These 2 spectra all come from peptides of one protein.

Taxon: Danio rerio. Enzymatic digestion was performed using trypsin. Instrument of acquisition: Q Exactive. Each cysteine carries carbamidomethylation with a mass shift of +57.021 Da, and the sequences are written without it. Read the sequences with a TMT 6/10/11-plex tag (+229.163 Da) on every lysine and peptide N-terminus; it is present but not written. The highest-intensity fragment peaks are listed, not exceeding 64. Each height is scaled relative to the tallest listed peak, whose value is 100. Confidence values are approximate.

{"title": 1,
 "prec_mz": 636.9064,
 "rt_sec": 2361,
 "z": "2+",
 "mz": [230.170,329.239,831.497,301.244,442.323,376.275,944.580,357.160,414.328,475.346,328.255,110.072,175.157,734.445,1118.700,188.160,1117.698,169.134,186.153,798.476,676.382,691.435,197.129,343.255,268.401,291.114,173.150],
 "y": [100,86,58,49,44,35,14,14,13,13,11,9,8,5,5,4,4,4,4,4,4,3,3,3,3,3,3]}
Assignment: VIPVCVK (98%)
Fragment matches: 169.134 internal PV-CO; 197.129 internal PV; 230.170 cleaved tag; 301.244 a1; 329.239 b1; 357.160 internal PVC; 376.275 y1; 414.328 a2; 442.323 b2; 475.346 y2; 734.445 y4; 798.476 b5; 831.497 y5; 944.580 y6

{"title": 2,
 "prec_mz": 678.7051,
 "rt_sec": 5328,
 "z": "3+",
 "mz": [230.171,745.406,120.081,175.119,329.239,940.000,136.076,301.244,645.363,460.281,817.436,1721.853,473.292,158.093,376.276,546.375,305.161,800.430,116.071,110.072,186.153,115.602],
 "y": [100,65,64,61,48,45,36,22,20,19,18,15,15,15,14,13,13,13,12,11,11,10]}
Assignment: VMLEDKDYFLFR (99%)
Fragment matches: 120.081 imm F; 136.076 imm Y; 158.093 y1-NH3; 175.119 y1; 230.171 cleaved tag; 301.244 a1; 305.161 y2-NH3; 329.239 b1; 460.281 b2; 473.292 internal DK; 645.363 b7^2; 745.406 y5; 800.430 b9^2; 817.436 b5

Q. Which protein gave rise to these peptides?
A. 10 kDa heat shock protein, mitochondrial (hspe1, Q6IQI7).

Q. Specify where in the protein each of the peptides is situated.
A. VIPVCVK (58-64), VMLEDKDYFLFR (79-90).

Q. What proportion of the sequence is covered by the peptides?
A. Residue count: 19 covered of 100 total (19%).